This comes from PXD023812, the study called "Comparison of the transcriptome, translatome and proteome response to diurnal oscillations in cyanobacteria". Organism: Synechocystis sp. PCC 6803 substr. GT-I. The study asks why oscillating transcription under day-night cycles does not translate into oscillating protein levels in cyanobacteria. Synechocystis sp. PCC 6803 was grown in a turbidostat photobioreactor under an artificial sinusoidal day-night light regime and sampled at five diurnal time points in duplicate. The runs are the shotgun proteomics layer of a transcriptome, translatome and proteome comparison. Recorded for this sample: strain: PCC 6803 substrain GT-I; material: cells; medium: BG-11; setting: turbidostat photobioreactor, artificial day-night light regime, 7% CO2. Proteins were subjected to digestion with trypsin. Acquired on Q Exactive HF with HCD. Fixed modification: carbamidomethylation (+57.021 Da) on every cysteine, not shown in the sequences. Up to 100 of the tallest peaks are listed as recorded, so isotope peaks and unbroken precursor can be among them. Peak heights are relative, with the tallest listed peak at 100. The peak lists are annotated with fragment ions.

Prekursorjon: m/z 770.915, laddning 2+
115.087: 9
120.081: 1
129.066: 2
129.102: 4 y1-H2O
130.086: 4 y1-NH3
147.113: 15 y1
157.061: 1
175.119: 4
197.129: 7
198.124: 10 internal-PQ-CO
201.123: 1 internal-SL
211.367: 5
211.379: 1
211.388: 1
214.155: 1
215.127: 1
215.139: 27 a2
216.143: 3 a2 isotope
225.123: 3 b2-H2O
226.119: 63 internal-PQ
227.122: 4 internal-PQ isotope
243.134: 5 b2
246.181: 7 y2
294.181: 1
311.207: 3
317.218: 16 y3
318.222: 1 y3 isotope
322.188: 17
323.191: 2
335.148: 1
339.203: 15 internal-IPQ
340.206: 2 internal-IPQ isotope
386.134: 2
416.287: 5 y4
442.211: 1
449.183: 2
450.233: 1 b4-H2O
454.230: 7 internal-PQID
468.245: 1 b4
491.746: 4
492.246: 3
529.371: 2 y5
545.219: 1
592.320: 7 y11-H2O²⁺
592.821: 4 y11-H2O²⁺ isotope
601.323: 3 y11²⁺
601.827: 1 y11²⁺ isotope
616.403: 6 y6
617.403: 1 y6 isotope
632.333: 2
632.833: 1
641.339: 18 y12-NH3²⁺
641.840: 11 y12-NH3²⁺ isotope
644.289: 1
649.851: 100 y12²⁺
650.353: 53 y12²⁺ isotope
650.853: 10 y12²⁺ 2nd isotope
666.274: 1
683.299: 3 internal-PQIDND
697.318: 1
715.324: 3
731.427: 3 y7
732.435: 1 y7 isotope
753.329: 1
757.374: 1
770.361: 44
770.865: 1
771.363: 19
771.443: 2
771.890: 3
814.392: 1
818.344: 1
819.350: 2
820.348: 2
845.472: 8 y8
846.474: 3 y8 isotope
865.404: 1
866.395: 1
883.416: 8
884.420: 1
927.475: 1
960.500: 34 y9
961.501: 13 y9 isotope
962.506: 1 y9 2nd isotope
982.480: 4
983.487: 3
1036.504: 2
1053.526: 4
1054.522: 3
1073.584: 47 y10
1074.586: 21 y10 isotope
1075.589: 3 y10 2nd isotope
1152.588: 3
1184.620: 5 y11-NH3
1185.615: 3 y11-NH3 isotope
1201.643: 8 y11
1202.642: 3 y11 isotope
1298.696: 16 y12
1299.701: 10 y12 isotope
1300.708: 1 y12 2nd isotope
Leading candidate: EIPQIDNDSLVAVK - 0.99
Chemical formula: C67H113N17O24
Calculated mass: 1539.8144 Da
Residues whose order the peaks leave open: E1-I2